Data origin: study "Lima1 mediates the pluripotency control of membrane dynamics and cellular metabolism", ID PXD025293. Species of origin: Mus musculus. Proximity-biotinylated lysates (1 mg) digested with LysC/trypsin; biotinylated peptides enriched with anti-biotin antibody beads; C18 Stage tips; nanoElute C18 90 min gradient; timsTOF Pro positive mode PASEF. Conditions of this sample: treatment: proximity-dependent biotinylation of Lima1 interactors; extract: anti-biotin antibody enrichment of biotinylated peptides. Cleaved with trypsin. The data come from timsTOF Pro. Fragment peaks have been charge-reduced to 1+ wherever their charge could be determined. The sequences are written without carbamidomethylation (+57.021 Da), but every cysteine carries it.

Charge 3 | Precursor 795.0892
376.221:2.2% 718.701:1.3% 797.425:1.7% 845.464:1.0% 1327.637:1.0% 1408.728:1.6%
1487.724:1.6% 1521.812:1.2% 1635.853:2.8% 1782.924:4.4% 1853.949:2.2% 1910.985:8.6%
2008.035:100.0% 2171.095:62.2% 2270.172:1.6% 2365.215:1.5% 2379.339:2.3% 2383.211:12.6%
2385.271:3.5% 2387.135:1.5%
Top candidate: LVYPGAFNLTTGPAHWELLQR - fairly confident, 90%
Modifications: none; Molecular formula: C112H167N29O29; Precursor mass error: -1.1 ppm; Explained intensity: 87%; Bonds covered: 9 of 20; Precursor neutral mass: 2382.246 Da; Specificity: one end was not made by the enzyme; Residues the ladder does not order: T10-R21
Fragment annotation: b3 (376.22) | y12 (1408.73) | y13 (1521.81) | y14 (1635.85) | y15 (1782.92) | y16 (1853.95) | y17 (1910.99) | y18 (2008.04) | y19 (2171.10) | y20 (2270.17)